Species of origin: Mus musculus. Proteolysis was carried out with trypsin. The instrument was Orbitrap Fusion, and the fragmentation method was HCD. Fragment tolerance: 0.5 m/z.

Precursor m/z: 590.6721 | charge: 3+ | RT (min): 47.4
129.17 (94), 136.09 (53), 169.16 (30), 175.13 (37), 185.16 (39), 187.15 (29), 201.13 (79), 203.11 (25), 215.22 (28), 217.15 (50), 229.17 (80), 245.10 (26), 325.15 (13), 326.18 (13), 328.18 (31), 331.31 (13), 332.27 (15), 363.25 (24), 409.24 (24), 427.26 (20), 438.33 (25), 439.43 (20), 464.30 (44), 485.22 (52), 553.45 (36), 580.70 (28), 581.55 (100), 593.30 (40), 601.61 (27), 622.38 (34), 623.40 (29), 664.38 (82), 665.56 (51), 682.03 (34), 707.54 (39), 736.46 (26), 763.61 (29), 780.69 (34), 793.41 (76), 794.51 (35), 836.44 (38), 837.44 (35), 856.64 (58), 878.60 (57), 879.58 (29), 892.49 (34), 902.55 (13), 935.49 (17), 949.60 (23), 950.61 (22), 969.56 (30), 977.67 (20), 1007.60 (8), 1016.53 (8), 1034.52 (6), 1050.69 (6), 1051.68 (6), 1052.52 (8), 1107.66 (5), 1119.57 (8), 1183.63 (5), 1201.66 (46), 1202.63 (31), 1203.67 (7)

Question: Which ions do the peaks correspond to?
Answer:
y1 +R: 175.13
y3 +TS: 363.25
y4 +T: 464.30
y5 +E: 593.30
y6 +A: 664.38
y7 +E: 793.41
y8 +V: 892.49
y11 +PLV: 1201.66
y11^2+: 601.61
y15^2+: 836.44
b2 +VE: 229.17
b3 +V: 328.18
b8: 878.60
b9 +V: 977.67
y2-NH3: 245.10
y11-H2O: 1183.63
a2: 201.13
y7 13C: 794.51
b8 13C: 879.58
y11 13C: 1202.63

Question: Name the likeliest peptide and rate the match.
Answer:
#1 VEVIKPLVVEAETTSR (confidence 0.99)

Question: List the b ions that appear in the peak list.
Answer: b2, b3, b8 and b9.

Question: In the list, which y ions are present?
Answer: y1, y3, y4, y5, y6, y7, y8, y11 and y15.